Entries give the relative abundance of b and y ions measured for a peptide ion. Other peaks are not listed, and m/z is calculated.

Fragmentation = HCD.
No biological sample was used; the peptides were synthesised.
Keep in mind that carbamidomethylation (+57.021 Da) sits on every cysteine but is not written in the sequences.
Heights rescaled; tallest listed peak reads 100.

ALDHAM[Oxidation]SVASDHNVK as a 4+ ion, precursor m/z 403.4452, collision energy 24
• 147.113 ... 10% = y1
• 185.128 ... 15% = b2
• 246.181 ... 2% = y2
• 249.145 ... 12% = y4 2+
• 328.147 ... 3% = b6 2+
• 350.175 ... 21% = y6 2+
• 360.224 ... 8% = y3
• 385.693 ... 38% = y7 2+
• 435.227 ... 4% = y8 2+
• 437.214 ... 3% = b4
• 437.875 ... 18% = y12 3+
• 476.217 ... 100% = y13 3+
• 478.743 ... 8% = y9 2+
• 497.283 ... 14% = y4
• 508.251 ... 13% = b5
• 513.912 ... 60% = y14 3+
• 552.261 ... 5% = y10 2+
• 587.780 ... 14% = y11 2+
• 612.310 ... 15% = y5
• 655.287 ... 3% = b6
• 656.309 ... 6% = y12 2+
• 699.342 ... 53% = y6
• 713.823 ... 3% = y13 2+
• 742.319 ... 6% = b7
• 770.379 ... 73% = y7
• 841.387 ... 3% = b8
• 956.480 ... 4% = y9

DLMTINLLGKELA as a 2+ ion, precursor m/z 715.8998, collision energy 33
• 203.139 ... 52% = y2
• 229.118 ... 100% = b2
• 360.159 ... 14% = b3
• 460.277 ... 17% = y4
• 461.206 ... 25% = b4
• 517.298 ... 63% = y5
• 630.382 ... 33% = y6
• 688.333 ... 12% = b6
• 743.466 ... 15% = y7
• 801.417 ... 22% = b7
• 857.509 ... 39% = y8
• 914.502 ... 11% = b8
• 970.593 ... 9% = y9
• 1071.641 ... 28% = y10
• 1228.661 ... 47% = b11

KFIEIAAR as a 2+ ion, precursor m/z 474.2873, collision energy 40
• 175.119 ... 41% = y1
• 246.156 ... 7% = y2
• 276.171 ... 10% = b2
• 317.193 ... 14% = y3
• 389.255 ... 4% = b3
• 430.277 ... 46% = y4
• 559.320 ... 58% = y5
• 672.404 ... 100% = y6
• 819.472 ... 84% = y7

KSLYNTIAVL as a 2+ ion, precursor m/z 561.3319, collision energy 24
• 132.102 ... 24% = y1
• 231.170 ... 22% = y2
• 302.207 ... 3% = y3
• 354.190 ... 2% = b6 2+
• 410.732 ... 13% = b7 2+
• 446.250 ... 37% = b8 2+
• 492.282 ... 2% = b4
• 495.785 ... 8% = b9 2+
• 707.372 ... 9% = b6
• 820.456 ... 21% = b7
• 891.493 ... 100% = b8
• 990.562 ... 48% = b9

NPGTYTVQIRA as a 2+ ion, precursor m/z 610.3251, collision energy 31
• 212.103 ... 35% = b2
• 246.156 ... 15% = y2
• 269.124 ... 7% = b3
• 359.240 ... 16% = y3
• 370.172 ... 11% = b4
• 425.743 ... 3% = y7 2+
• 487.299 ... 32% = y4
• 533.235 ... 2% = b5
• 553.304 ... 94% = y10 2+
• 565.801 ... 2% = b10 2+
• 586.367 ... 39% = y5
• 687.415 ... 100% = y6
• 850.478 ... 70% = y7
• 951.526 ... 42% = y8
• 1008.547 ... 48% = y9
• 1105.600 ... 3% = y10

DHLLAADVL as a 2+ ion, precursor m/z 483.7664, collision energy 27
• 132.102 ... 37% = y1
• 231.170 ... 7% = y2
• 253.093 ... 5% = b2
• 311.171 ... 2% = b6 2+
• 366.177 ... 15% = b3
• 368.685 ... 4% = b7 2+
• 479.261 ... 14% = b4
• 550.298 ... 18% = b5
• 621.336 ... 13% = b6
• 736.362 ... 100% = b7
• 835.431 ... 26% = b8